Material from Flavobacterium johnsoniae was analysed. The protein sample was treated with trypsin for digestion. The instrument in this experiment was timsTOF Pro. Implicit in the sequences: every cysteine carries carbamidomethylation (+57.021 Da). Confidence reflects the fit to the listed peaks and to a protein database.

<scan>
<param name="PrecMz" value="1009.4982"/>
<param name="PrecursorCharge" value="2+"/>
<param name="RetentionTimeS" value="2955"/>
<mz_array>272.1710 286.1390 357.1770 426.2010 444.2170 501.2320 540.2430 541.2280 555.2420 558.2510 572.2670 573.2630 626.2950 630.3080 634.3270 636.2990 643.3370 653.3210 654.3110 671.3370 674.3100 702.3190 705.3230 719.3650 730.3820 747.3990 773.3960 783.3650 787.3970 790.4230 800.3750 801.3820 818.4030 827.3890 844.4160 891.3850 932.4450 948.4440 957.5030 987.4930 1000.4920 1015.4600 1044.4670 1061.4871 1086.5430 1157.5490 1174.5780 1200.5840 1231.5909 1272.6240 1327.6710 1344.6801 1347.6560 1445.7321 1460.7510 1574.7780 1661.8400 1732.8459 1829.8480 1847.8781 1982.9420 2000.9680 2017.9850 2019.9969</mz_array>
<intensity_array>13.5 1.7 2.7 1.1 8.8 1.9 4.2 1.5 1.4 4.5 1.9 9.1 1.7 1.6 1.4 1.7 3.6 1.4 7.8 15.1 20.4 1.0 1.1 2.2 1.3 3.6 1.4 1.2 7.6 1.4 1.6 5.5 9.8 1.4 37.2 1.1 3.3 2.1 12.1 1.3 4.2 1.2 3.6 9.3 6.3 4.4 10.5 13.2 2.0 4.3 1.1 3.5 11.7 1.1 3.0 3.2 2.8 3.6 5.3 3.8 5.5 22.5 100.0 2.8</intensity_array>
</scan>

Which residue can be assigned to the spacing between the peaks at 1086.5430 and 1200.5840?
Gap 114.0410: asparagine (N), residue mass 114.0429.

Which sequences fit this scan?
1) AVDASNLFNEIGLTEGDPR (firm)

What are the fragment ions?
272.1710 y2, 573.2630 y5, 674.3100 y6, 787.3970 y7, 844.4160 y8, 957.5030 y9, 1086.5430 y10, 1200.5840 y11, 1347.6560 y12, 1460.7510 y13, 1661.8400 y15, 1732.8459 y16, 1847.8781 y17, 286.1390 b3, 357.1770 b4, 444.2170 b5, 558.2510 b6, 671.3370 b7, 818.4030 b8, 932.4450 b9, 1061.4871 b10, 1174.5780 b11, 1231.5909 b12, 1344.6801 b13, 1445.7321 b14, 1574.7780 b15, 555.2420 y5-H2O, 827.3890 y8-NH3, 1829.8480 y17-H2O, 426.2010 b5-H2O, 540.2430 b6-H2O, 541.2280 b6-NH3, 653.3210 b7-H2O, 654.3110 b7-NH3, 801.3820 b8-NH3, 1044.4670 b10-NH3, 1157.5490 b11-NH3, 1327.6710 b13-NH3, 643.3370 a7, 1000.4920 precursor-H2O^2+, 2017.9850 precursor

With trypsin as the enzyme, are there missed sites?
No missed sites.

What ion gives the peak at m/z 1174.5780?
The annotation at m/z 1174.5780 is b11, which stands for the first 11 residues (AVDASNLFNEI), charge 1+.